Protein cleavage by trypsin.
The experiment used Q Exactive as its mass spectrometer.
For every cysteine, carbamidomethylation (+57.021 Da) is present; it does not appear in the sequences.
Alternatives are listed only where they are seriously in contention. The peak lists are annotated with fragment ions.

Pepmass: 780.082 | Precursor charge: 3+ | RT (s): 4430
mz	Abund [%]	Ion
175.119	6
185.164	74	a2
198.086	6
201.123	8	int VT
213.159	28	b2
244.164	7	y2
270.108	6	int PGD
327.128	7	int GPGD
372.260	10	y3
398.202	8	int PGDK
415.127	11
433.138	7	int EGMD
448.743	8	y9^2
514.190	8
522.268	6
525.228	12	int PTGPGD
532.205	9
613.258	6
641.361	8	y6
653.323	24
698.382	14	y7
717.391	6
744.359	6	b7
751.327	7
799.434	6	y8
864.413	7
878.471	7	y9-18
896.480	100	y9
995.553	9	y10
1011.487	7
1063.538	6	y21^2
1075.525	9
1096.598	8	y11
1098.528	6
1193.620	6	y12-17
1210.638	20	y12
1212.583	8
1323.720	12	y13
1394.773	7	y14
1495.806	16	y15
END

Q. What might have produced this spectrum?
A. VIEGMDVVTAINTVPTGPGDKPK - 0.99